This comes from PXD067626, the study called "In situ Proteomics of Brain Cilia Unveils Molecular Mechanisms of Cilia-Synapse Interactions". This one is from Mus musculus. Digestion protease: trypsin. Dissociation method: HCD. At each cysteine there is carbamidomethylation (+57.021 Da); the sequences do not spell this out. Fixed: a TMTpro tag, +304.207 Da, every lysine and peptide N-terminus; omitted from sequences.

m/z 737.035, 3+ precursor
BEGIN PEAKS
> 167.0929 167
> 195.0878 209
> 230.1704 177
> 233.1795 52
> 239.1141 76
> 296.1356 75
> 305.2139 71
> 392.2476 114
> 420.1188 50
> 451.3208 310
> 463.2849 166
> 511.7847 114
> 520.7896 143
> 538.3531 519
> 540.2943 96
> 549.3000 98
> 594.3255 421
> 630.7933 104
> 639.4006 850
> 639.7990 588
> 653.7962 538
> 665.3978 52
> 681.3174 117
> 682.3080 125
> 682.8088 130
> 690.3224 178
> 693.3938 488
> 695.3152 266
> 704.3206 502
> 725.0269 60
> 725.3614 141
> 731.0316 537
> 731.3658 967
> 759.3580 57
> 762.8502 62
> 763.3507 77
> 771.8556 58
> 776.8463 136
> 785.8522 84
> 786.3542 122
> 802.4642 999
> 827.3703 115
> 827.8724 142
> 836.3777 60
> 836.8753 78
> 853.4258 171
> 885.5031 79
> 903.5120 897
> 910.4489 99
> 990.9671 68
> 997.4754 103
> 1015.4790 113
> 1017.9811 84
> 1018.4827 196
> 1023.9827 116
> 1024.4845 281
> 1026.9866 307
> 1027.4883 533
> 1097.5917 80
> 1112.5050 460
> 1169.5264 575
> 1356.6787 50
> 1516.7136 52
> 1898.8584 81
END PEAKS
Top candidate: SAMVCGSDGHTYTSK
Est. probability: 99%
Mods: only the fixed ones
Elemental formula: C80[13C]14H151N21[15N]4O31S2
Calculated mass: 2208.0800 Da
Intensity explained: 75%
Bonds covered: 14 of 14
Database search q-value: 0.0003
Species: Mus musculus
Precursor neutral mass: 2208.083 Da
Specificity: one end was not made by the enzyme
Assignments:
- 167.0929: int(GH-CO)
- 195.0878: int(GH)
- 239.1141: int(HT)
- 296.1356: int(GHT)
- 305.2139: whole tag
- 392.2476: b1
- 420.1188: int(CGSD)
- 451.3208: y1
- 463.2849: b2
- 511.7847: y6-H2O 2+
- 520.7896: y6 2+
- 538.3531: y2
- 540.2943: y7-H2O 2+
- 549.3000: y7 2+
- 594.3255: b3
- 639.4006: y3
- 653.7962: b10 2+
- 665.3978: a4
- 693.3938: b4
- 695.3152: b11-H2O 2+
- 704.3206: b11 2+
- 731.0316: parent-H2O 3+
- 731.3658: parent-NH3 3+
- 776.8463: b12-H2O 2+
- 785.8522: b12 2+
- 786.3542: b12 2+ isotope
- 802.4642: y4
- 827.3703: b13-H2O 2+
- 827.8724: b13-H2O 2+ isotope
- 836.3777: b13 2+
- 836.8753: b13 2+ isotope
- 853.4258: b5
- 885.5031: y5-H2O
- 903.5120: y5
- 910.4489: b6
- 997.4754: b7
- 1097.5917: y7
- 1112.5050: b8
- 1169.5264: b9
- 1356.6787: y10
- 1516.7136: y11